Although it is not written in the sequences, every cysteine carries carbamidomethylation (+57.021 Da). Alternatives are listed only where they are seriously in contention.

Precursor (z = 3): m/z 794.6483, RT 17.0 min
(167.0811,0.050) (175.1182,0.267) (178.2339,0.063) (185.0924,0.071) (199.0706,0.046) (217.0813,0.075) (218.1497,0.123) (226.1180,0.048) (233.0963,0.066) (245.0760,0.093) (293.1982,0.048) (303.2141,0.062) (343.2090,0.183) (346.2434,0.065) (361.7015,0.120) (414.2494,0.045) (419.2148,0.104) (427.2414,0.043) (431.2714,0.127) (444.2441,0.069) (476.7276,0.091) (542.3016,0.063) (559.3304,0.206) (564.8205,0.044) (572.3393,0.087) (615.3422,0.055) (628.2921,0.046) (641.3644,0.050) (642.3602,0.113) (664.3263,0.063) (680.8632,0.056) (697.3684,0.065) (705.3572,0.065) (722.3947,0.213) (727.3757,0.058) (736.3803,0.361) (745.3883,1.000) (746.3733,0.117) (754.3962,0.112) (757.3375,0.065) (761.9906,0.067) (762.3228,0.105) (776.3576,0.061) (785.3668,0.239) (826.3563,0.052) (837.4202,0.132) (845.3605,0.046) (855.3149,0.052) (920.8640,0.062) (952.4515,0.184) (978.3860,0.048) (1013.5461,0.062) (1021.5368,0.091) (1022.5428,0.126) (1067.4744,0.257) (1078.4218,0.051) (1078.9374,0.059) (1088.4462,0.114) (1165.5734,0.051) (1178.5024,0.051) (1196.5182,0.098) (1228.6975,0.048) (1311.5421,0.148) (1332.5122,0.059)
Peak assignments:
175.1182: y1 +R
303.2141: y2 +K
431.2714: y3 +Q
559.3304: y4 +Q
722.3947: y5 +Y
361.7015: y5^2
837.4202: y6 +D
419.2148: y6^2
952.4515: y7 +D
476.7276: y7^2
1067.4744: y8 +D
1196.5182: y9 +E
1311.5421: y10 +D
444.2441: b4
855.3149: b7 +S[Phospho]DE
414.2494: y3-NH3
542.3016: y4-NH3
1178.5024: y9-H2O
920.8640: y15-H3PO4^2
1078.4218: y18-H3PO4^2
628.2921: b6-H3PO4
757.3375: b7-H3PO4
1088.4462: b10-H3PO4
1332.5122: b12-H3PO4
761.9906: p-H3PO4^3
199.0706: internal-ES-H2O
217.0813: internal-ES
245.0760: internal-DE
762.3228: p-H3PO4^3 M+1
Possible peptides:
  KSLDS[Phospho]DESEDEDDDYQQKR, probable, 95%
Mods: phosphorylation on S5; Calculated monoisotopic mass: 2380.9180 Da; Mass error: +2.1 ppm; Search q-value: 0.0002; Observed mass: 2380.923 Da; Order taken from the database: K1-D4, S5-E7, S8-E9

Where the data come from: Sample: Mus musculus. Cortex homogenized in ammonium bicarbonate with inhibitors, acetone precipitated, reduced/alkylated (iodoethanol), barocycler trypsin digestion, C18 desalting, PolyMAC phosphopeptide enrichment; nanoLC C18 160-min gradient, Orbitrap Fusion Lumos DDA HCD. Sample details: strain: C57; material: sensorimotor cortex homogenate; treatment: monomeric alpha-synuclein (control); time: 3 months post-injection; extract: phosphopeptide enrichment (PolyMAC). Digestion was done with trypsin. Fragmentation: HCD; instrument: Orbitrap Fusion Lumos.